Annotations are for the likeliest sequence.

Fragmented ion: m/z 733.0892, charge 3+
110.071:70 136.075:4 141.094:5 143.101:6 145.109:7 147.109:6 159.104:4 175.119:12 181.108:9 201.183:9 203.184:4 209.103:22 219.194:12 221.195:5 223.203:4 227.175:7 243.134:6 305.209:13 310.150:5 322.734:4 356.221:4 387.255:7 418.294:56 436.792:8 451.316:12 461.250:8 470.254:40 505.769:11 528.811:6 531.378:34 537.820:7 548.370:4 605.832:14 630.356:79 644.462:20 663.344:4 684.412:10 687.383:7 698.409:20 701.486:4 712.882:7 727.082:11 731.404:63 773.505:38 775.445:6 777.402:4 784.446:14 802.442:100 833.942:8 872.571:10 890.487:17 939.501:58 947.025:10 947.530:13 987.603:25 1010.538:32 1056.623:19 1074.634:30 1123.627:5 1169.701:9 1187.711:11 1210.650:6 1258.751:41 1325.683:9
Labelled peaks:
imm H: 110.071
y1: 175.119
AH-CO internal: 181.108
AH internal: 209.103
IL internal: 227.175
LE internal: 243.134
HAT internal: 310.150
b1: 418.294
y9-H2O(2+): 461.250
y9(2+): 470.254
y10(2+): 505.769
b2: 531.378
y12(2+): 605.832
y6: 630.356
b3: 644.462
y13(2+): 663.344
b10(2+): 698.409
y14(2+): 712.882
prec-H2O(3+): 727.082
y7: 731.404
b4: 773.505
b12-H2O(2+): 775.445
y15(2+): 777.402
b12(2+): 784.446
y8: 802.442
y16(2+): 833.942
b5: 872.571
y17(2+): 890.487
y9: 939.501
b6: 987.603
y10: 1010.538
b7-H2O: 1056.623
b7: 1074.634
y11: 1123.627
b8-H2O: 1169.701
b8: 1187.711
y12: 1210.650
b9: 1258.751
y13: 1325.683
Rank 1: [+304.2054]-IILEVDSLAHATPATVSR
Chance of being right: 99%
PTMs: an iTRAQ 8-plex tag on the N-terminus | Formula: C90[13C]7H165N26[15N]O30 | Monoisotopic mass: 2196.2421 Da | Error: +1.7 ppm | Source protein: Dynein heavy chain, cytoplasmic (DHC1, B7GDZ2) | Location: 2093-2110

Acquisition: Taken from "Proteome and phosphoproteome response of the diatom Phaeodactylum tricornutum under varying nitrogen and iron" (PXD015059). Source species: Phaeodactylum tricornutum. Protease for the digest: trypsin. Instrument for these spectra: LTQ Orbitrap Velos.